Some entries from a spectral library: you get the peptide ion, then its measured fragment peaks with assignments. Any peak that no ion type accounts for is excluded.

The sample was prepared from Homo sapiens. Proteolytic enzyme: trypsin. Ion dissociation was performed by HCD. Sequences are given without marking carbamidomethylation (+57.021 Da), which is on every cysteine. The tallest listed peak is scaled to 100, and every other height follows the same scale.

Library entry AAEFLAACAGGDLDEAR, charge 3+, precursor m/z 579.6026
m=102.055;h=12 (immonium E)
m=115.087;h=52 (a2)
m=120.081;h=96 (immonium F)
m=133.043;h=56 (immonium C(cam))
m=143.081;h=53 (b2)
m=157.134;h=15 (int(LA-CO))
m=158.093;h=30 (y1-NH3)
m=175.119;h=100 (y1)
m=185.129;h=11 (int(LA))
m=201.087;h=8 (int(AE))
m=245.075;h=9 (int(DE))
m=246.156;h=45 (y2)
m=272.125;h=9 (b3)
m=286.140;h=10 (int(GDL))
m=332.195;h=9 (int(FLA))
m=348.155;h=9 (int(AEF))
m=375.198;h=38 (y3)
m=490.227;h=35 (y4)
m=575.316;h=9 (a6)
m=603.308;h=62 (b6)
m=718.339;h=8 (y6)
m=775.353;h=14 (y7)
m=832.379;h=81 (y8)
m=903.419;h=56 (y9)
Certainty: high, 99%